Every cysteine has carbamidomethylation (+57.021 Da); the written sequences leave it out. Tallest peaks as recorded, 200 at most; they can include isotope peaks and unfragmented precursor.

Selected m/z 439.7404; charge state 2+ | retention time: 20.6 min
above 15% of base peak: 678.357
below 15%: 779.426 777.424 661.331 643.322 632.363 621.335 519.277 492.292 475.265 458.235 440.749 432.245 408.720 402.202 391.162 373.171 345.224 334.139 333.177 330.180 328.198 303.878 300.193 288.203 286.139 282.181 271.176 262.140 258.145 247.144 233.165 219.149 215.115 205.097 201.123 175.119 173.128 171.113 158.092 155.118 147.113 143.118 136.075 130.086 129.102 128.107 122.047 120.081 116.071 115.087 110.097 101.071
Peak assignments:
- y1 +R, 175.119
- y2 +L, 288.203
- y3 +G, 345.224
- y4 +F, 492.292
- y5 +E, 621.335
- y6 +G, 678.357
- y7 +V, 777.424
- b2 +TV, 201.123
- b3 +G, 258.145
- y1-17, 158.092
- y2-17, 271.176
- y3-17, 328.198
- y4-17, 475.265
- y6-17, 661.331
- a2, 173.128
- internal GL-28, 143.118
- internal GL, 171.113
- internal FG, 205.097
- internal VGE, 286.139
- internal GEF, 334.139
- internal GEFG, 391.162
- Imm-F, 120.081
Putative IDs:
#1 TVGEFGLR [0.99]
Modifications: none
Formula: C39H63N11O12
Calculated mass: 877.4658 Da
Precursor mass error: +0.5 ppm
Cleavages seen: 7 of 7
Order not fixed by the main ion series: none

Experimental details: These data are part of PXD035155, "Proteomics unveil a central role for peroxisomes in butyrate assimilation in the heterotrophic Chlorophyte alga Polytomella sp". The biological material was derived from Polytomella sp. SAG 198.80. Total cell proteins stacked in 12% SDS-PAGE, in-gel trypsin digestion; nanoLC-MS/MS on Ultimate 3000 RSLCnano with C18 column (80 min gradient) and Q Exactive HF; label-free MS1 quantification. Recorded for this sample: strain: SAG 198.80; material: cells; medium: HBP medium with butyrate (1 gC/L); time: exponential growth phase. Proteins were proteolysed with trypsin. Tandem mass spectra were obtained on Q Exactive HF.